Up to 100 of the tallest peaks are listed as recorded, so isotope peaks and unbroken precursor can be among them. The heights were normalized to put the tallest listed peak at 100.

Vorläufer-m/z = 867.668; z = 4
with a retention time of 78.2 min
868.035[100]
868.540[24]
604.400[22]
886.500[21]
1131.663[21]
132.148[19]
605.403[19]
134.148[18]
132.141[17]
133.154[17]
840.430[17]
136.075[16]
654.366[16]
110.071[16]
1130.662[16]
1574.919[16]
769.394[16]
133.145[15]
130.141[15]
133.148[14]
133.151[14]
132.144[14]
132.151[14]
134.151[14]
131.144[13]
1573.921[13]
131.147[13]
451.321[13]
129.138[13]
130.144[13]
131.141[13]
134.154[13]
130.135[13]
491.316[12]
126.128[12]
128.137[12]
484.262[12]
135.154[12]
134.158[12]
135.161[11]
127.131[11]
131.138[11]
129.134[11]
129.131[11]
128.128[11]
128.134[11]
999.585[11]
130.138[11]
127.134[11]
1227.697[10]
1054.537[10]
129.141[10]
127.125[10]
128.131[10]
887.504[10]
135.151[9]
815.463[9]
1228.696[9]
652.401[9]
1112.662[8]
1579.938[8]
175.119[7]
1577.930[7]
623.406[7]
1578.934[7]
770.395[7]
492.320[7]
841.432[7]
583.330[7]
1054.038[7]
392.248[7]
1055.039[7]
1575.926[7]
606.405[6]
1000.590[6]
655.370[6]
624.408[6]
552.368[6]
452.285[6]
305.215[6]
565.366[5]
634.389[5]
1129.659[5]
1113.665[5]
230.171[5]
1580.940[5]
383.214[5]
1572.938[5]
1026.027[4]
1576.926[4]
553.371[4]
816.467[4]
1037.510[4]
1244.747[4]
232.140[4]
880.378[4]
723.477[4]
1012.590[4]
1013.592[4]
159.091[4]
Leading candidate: [+304.2071]-FLSYALIDPTHEGTAEGMENM[+15.9949]ADAVTHAR, 98%
Modified residues: a TMTpro tag on the N-terminus and oxidation on M21
Chemical formula: C143[13C]7H232N38[15N]2O50S2
Explained intensity: 66%
Backbone bonds with an ion: 16 of 28
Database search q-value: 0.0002
From protein: Golgi-specific brefeldin A-resistance guanine nucleotide exchange factor 1 (GBF1, Q92538)
Residues: 92-120
Organism: Homo sapiens
Observed mass: 3466.643 Da
Residues whose order the peaks leave open: P9-G17, M18-M21, H27-A28
Matched peaks: 110.07: imm. H | 126.13: reporter ion | 127.13: reporter ion | 127.13: reporter ion | 127.13: reporter ion | 128.13: reporter ion | 128.13: reporter ion | 128.13: reporter ion | 128.14: reporter ion | 129.13: reporter ion | 129.13: reporter ion | 129.14: reporter ion | 129.14: reporter ion | 130.14: reporter ion | 130.14: reporter ion | 130.14: reporter ion | 130.14: reporter ion | 131.14: reporter ion | 131.14: reporter ion | 131.14: reporter ion | 131.15: reporter ion | 132.14: reporter ion | 132.14: reporter ion | 132.15: reporter ion | 132.15: reporter ion | 133.15: reporter ion | 133.15: reporter ion | 133.15: reporter ion | 133.15: reporter ion | 134.15: reporter ion | 134.15: reporter ion | 134.15: reporter ion | 134.16: reporter ion | 135.15: reporter ion | 135.15: reporter ion | 135.16: reporter ion | 136.08: imm. Y | 175.12: y1 | 305.22: tag ion | 383.21: y3 | 452.29: b1 | 484.26: y4 | 565.37: b2 | 583.33: y5 | 634.39: b3-H2O | 652.40: b3 | 654.37: y6 | 655.37: y6 isotope | 769.39: y7 | 770.40: y7 isotope | 815.46: b4 | 816.47: b4 isotope | 840.43: y8 | 841.43: y8 isotope | 880.38: y17-NH3^2 | 886.50: b5 | 887.50: b5 isotope | 999.59: b6 | 1000.59: b6 isotope | 1037.51: y10-CH4SO | 1054.04: b17^2 | 1054.54: b17^2 isotope | 1055.04: b17^2 2nd isotope | 1112.66: b7 | 1113.67: b7 isotope | 1227.70: b8 | 1228.70: b8 isotope

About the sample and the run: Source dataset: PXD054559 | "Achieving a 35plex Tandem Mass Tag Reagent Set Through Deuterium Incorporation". Taxonomy: Homo sapiens. Conditions of this sample: material: cells. Protein digestion was performed with trypsin. Fragmentation: HCD.